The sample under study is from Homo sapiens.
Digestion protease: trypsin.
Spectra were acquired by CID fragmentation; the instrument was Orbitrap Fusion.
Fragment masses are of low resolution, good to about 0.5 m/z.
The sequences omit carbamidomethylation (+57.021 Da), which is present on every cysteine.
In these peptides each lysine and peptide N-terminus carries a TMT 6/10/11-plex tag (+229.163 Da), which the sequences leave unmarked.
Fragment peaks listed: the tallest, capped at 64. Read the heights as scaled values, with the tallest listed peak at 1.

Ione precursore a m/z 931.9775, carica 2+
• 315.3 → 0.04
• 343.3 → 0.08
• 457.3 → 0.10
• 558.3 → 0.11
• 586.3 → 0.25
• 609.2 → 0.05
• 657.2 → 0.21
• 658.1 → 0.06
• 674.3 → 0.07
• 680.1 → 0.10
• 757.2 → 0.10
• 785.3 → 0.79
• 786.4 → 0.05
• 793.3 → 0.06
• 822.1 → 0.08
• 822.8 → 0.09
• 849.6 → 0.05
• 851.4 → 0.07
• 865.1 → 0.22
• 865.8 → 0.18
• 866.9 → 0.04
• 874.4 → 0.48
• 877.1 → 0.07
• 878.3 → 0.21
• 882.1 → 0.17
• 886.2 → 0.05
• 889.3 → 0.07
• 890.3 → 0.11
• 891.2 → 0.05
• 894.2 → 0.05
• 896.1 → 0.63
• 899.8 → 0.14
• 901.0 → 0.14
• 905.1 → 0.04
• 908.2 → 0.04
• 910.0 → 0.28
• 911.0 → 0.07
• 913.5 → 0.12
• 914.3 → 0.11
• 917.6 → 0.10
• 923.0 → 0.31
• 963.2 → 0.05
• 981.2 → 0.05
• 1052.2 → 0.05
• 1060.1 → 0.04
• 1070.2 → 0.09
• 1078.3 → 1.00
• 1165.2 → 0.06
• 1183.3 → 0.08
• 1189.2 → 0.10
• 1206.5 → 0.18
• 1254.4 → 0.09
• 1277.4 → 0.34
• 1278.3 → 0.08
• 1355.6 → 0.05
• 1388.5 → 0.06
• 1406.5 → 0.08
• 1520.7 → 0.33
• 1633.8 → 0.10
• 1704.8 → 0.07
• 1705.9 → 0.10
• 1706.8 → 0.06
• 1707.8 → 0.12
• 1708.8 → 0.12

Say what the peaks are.
609.2 y5
680.1 y6 +A
793.3 y7 +I
894.2 y8 +T
981.2 y9 +S
1078.3 y10 +P
1206.5 y11 +Q
1277.4 y12 +A
1406.5 y13 +E
1520.7 y14 +N
343.3 b1 +L
457.3 b2 +N
586.3 b3 +E
657.2 b4 +A
785.3 b5 +Q
882.1 b6 +P
1070.2 b8 +ST
1183.3 b9 +I
1254.4 b10 +A
1355.6 b11 +T
963.2 y9-H2O
1388.5 y13-H2O
315.3 a1
558.3 a3
757.2 a5
923.0 prec-H2O²⁺
658.1 b4 isotope
786.4 b5 isotope
1278.3 y12 isotope

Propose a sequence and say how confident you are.
LNEAQPSTIATSMRD
Assignment confidence: 0.99
Also possible: none found

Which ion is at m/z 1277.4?
The ion y12 accounts for m/z 1277.4: the last 12 residues (AQPSTIATSMRD), charge 1+.

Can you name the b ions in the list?
b1, b2, b3, b4, b5, b6, b8, b9, b10 and b11.

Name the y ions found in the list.
y5, y6, y7, y8, y9, y10, y11, y12, y13 and y14.